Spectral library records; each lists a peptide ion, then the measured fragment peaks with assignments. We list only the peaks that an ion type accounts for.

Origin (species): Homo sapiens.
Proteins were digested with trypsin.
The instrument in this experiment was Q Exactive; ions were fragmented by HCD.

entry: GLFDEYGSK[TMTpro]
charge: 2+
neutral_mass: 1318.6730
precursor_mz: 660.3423
ms2:
  - [102.055, 29, "E immonium"]
  - [120.081, 1000, "F immonium"]
  - [136.075, 117, "Y immonium"]
  - [143.117, 335, "a2"]
  - [171.112, 253, "b2"]
  - [217.081, 31, "internal DE-CO"]
  - [221.092, 26, "internal YG"]
  - [233.164, 26, "internal LF-CO"]
  - [235.107, 79, "internal FD-CO"]
  - [245.076, 151, "internal DE"]
  - [261.159, 55, "internal LF"]
  - [263.102, 316, "internal FD"]
  - [305.213, 99, "intact tag"]
  - [318.180, 64, "b3"]
  - [374.134, 25, "internal FDE-H2O"]
  - [376.185, 33, "internal LFD"]
  - [392.144, 159, "internal FDE"]
  - [408.139, 37, "internal DEY"]
  - [433.207, 84, "b4"]
  - [451.318, 412, "y1"]
  - [465.159, 40, "internal DEYG"]
  - [534.254, 48, "a5"]
  - [538.350, 308, "y2"]
  - [544.239, 31, "b5-H2O"]
  - [562.249, 46, "b5"]
  - [577.360, 47, "y3-H2O"]
  - [595.371, 958, "y3"]
  - [740.422, 28, "y4-H2O"]
  - [758.434, 433, "y4"]
  - [869.464, 31, "y5-H2O"]
  - [887.475, 78, "y5"]
  - [1002.504, 79, "y6"]
How sure: 99%

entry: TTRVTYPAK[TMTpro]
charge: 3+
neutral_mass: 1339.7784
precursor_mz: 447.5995
ms2:
  - [136.076, 847, "Y immonium"]
  - [203.102, 50, "b2"]
  - [305.214, 184, "intact tag"]
  - [451.319, 1000, "y1"]
  - [522.356, 771, "y2"]
  - [541.308, 70, "b5-H2O"]
  - [559.319, 144, "b5"]
  - [619.409, 273, "y3"]
  - [694.386, 273, "a6"]
  - [722.381, 467, "b6"]
How sure: 99%